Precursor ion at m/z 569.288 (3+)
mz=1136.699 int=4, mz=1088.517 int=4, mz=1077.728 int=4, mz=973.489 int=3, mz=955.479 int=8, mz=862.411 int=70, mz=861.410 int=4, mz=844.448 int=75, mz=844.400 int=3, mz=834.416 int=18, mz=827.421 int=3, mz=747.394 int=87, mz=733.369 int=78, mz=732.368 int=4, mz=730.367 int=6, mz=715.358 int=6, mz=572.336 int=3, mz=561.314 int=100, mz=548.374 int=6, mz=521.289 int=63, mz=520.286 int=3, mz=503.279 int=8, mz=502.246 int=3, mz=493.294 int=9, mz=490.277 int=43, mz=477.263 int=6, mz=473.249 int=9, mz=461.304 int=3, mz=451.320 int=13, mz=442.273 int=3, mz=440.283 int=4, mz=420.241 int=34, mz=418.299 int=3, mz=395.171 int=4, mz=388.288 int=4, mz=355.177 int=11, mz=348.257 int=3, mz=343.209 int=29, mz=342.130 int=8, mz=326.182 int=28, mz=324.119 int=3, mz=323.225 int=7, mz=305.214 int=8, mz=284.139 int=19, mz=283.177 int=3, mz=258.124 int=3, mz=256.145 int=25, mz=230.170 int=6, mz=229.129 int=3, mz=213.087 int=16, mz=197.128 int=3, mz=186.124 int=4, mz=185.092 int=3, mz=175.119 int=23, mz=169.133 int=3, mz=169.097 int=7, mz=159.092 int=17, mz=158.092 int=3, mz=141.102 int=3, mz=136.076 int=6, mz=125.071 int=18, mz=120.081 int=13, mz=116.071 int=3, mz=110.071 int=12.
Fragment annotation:
175.119 → y1 +R
343.209 → y3 +PA
490.277 → y4 +F
561.314 → y5 +A
747.394 → y6 +W
844.448 → y7 +P
973.489 → y8 +E
1088.517 → y9 +D
420.241 → b1 +[+304.2071]-D
521.289 → b2 +T
733.369 → b4 +PD
862.411 → b5 +E
158.092 → y1-17
229.129 → y2-17
326.182 → y3-17
473.249 → y4-17
730.367 → y6-17
827.421 → y7-17
955.479 → y8-18
503.279 → b2-18
715.358 → b4-18
844.400 → b5-18
493.294 → a2
834.416 → a5
141.102 → PA-28 internal
169.097 → PA internal
185.092 → PD-28 internal
213.087 → PD internal
256.145 → PW-28 internal
258.124 → WA internal
284.139 → PW internal
324.119 → PDE-18 internal
342.130 → PDE internal
355.177 → PWA internal
502.246 → PWAF internal
120.081 → imm(F)
159.092 → imm(W)
305.214 → whole tag
Candidate peptides:
- [+304.2071]-DTPDEPWAFPAR (confidence 99%)
Modifications: a TMTpro tag on the N-terminus; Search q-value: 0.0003; Source protein: Staphylococcal nuclease domain-containing protein 1 (Snd1, Q66X93); Organism: Rattus norvegicus; Neutral mass: 1704.842 Da

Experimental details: Sample: Rattus norvegicus. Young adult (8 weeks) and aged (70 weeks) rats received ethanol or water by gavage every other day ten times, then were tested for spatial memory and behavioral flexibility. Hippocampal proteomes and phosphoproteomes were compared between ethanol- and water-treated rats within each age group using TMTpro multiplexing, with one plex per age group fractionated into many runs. Experimental condition: material: hippocampus; time: young adult (8 weeks old at start); tmt mix: ethanol gavage and water gavage rats; fraction: 15. The enzyme used for digestion was trypsin. Recorded on Q Exactive HF.